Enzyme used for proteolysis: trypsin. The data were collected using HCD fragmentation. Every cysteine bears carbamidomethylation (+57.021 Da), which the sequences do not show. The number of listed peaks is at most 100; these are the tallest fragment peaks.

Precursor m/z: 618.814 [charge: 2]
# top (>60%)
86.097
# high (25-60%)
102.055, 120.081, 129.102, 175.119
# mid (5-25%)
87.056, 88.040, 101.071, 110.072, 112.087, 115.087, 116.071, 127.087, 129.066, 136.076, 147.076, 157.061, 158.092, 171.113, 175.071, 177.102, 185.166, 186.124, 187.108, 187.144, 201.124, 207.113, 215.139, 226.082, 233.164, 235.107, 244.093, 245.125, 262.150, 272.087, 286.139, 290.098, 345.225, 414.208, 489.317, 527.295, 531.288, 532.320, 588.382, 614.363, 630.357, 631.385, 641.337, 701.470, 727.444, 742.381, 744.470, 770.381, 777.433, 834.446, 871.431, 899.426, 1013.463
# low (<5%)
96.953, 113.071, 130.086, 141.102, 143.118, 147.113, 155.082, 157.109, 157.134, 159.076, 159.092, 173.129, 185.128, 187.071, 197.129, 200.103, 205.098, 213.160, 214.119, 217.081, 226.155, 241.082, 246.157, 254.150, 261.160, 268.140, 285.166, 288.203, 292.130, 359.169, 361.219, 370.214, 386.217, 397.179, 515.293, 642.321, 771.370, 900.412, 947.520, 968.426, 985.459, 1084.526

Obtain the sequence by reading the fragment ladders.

From precursor m/z 618.814 and charge 2+, the neutral mass comes to 1235.613 Da.

Beginning at water plus a proton (19.018), read the y ions from the C-terminus:
y1 175.119: +156.101 = R
y2 246.157: +71.038 = A
y3 345.225: +99.068 = V
y? 531.288: +186.063 = tentatively W, or A + D, or E + G, order unknown
y? 630.357: +99.069 = V
y? 834.446: +204.089 = tentatively F + G, order unknown
Last y ion to MH+: 402.17 = an unresolved gap

Beginning at a proton (1.007), read the b ions from the N-terminus:
b2 175.071: +174.064 = maybe S + S
b3 290.098: +115.027 = D

From b 290.098, y 834.446 and the neutral mass: 113.08 = L/I

What the steps support is [174.064 Da]DL[204.089 Da]V[186.063 Da]VAR; they leave the rest open. L = Leu or Ile.

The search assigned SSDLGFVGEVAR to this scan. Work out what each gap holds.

174.064: SS, 174.064 by calculation
204.089: GF, 204.090 by calculation
186.063: GE, 186.064 by calculation
Total: 1235.615 Da calculated, 1235.613 Da from the precursor.

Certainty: very high, 99%
Interpreted peaks: 175.119 y1 | 246.157 y2 | 345.225 y3 | 531.288 y5 | 630.357 y6 | 834.446 y8 | 175.071 b2 | 290.098 b3 | 157.109 y1-18 | 158.092 y1-17 | 157.061 b2-18 | 272.087 b3-18 | 147.076 a2 | 286.139 DLG internal | 86.097 immonium L/I | 88.040 immonium D | 102.055 immonium E | 112.087 immonium R-17 | 120.081 immonium F